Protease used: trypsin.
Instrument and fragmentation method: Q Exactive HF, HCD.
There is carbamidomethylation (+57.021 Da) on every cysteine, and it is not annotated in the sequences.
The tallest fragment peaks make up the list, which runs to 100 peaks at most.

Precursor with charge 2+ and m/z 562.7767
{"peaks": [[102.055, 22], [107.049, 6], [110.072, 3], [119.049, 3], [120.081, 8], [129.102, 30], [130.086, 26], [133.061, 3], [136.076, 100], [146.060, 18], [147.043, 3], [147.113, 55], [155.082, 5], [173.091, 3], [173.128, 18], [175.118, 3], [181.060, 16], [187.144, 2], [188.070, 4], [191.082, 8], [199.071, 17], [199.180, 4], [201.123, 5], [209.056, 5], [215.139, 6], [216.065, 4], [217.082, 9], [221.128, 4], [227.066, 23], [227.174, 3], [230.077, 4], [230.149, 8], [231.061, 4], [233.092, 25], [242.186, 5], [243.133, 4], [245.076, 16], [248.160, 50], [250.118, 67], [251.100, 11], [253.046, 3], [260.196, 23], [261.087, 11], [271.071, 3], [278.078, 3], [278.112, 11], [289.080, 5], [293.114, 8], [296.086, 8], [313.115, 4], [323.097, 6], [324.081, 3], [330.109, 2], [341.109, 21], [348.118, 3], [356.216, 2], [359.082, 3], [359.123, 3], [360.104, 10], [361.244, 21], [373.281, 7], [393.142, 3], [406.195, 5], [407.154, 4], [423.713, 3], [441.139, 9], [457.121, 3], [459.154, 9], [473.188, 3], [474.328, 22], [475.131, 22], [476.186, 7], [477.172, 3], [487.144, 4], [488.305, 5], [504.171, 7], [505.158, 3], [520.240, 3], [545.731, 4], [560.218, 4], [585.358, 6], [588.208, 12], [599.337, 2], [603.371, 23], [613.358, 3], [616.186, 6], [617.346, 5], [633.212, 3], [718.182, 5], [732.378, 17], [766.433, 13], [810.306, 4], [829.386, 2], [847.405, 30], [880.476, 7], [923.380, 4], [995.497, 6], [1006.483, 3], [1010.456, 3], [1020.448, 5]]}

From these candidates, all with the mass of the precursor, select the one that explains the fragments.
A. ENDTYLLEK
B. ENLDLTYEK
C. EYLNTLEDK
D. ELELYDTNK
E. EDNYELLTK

E
Ion matches (b and y): 4 for A, 2 for B, 5 for C, 3 for D and 10 for E.

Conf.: 0.99
Interpreted peaks: 136.076 is immonium Y, 250.118 is internal NY-CO, 147.113 is y1, 248.160 is y2, 129.102 is y1-H2O, 130.086 is y1-NH3, 603.371 is y5, 227.066 is b2-H2O, 102.055 is a1, 474.328 is y4, 361.244 is y3, 341.109 is b3-H2O, 245.076 is b2, 766.433 is y6, 278.112 is internal NY, 217.082 is a2, 230.149 is y2-H2O, 293.114 is internal YE, 504.171 is b4-H2O, 880.476 is y7, 215.139 is internal LT, 585.358 is y5-H2O, 995.497 is y8, 406.195 is internal YEL, 199.180 is internal LL-CO, 230.077 is internal DN, 407.154 is internal NYE, 243.133 is internal EL, 227.174 is internal LL, 633.212 is b5-H2O, 393.142 is internal DNY, 520.240 is internal NYEL, 359.123 is b3, 505.158 is b4-NH3, 187.144 is internal LT-CO, 356.216 is internal ELL